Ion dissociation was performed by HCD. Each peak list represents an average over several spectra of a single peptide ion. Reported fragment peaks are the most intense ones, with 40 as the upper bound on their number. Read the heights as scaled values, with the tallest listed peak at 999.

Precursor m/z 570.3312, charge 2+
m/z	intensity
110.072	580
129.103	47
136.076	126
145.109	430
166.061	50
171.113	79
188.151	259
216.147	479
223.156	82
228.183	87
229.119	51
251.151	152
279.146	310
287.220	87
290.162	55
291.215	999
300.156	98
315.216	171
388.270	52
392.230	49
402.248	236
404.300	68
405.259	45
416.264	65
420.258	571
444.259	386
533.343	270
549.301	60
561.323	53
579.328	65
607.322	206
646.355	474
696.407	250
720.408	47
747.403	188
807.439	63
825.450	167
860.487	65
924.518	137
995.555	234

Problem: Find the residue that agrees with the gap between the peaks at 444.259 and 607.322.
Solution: Gap of 163.063 observed, consistent with residue mass 163.063 for tyrosine (Y).

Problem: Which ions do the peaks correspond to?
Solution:
  291.215 y1
  420.258 y2
  216.147 b1
  145.109 whole tag
  444.259 b3
  533.343 y3
  188.151 a1
  696.407 y4
  402.248 y2-H2O
  607.322 b4
  315.216 b2
  825.450 y5
  924.518 y6
  136.076 imm(Y)
  287.220 a2
  416.264 a3
  579.328 a4
  807.439 y5-H2O
  561.323 p-H2O++
  229.119 internal VE
  720.408 b5

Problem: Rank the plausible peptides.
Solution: [iTRAQ4plex]-AVEYIEK[iTRAQ4plex]
Match confidence: 99%
Also possible: none in contention

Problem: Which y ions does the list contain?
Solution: y1, y2, y3, y4, y5 and y6.

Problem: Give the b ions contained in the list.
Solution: b1, b2, b3, b4 and b5.

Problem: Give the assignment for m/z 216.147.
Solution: The peak at m/z 216.147 is assigned to b1, which represents the first residue (A), charge 1+.